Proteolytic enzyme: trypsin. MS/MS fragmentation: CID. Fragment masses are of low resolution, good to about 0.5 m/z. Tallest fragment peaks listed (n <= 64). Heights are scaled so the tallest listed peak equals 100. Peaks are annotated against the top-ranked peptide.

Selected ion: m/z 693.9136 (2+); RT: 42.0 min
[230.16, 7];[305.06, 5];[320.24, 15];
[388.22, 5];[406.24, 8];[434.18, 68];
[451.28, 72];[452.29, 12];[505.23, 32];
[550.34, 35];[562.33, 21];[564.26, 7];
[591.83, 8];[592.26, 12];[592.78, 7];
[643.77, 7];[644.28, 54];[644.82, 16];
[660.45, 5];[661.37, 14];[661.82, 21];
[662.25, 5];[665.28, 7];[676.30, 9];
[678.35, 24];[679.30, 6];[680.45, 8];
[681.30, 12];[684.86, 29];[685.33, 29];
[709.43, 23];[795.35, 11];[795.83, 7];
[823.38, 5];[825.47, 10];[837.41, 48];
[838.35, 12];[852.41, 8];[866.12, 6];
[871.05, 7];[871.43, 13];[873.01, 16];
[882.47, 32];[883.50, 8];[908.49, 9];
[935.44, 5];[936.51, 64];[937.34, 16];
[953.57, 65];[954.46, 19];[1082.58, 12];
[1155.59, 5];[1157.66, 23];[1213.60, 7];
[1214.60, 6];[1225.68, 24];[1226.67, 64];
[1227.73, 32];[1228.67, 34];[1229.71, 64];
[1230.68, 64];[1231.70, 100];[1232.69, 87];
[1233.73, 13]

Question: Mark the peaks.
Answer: 451.28 is y1 +K[TMTpro], 550.34 is y2 +V, 678.35 is y3 +Q, 825.47 is y4 +F, 882.47 is y5 +G, 953.57 is y6 +A, 434.18 is b1 +[TMTpro]-E, 505.23 is b2 +A, 562.33 is b3 +G, 709.43 is b4 +F, 837.41 is b5 +Q, 936.51 is b6 +V, 660.45 is y3-H2O, 661.37 is y3-NH3, 935.44 is y6-H2O, 406.24 is a1, 681.30 is a4, 908.49 is a6, 684.86 is prec-H2O++, 452.29 is y1 M+1, 679.30 is y3 M+1, 838.35 is b5 M+1, 883.50 is y5 M+1, 937.34 is b6 M+1, 954.46 is y6 M+1

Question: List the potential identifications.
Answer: [TMTpro]-EAGFQVK[TMTpro]
Probability: 99%

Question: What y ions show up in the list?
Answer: y1, y2, y3, y4, y5 and y6.

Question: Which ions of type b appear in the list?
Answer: b1, b2, b3, b4, b5 and b6.

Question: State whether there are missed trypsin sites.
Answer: There are none.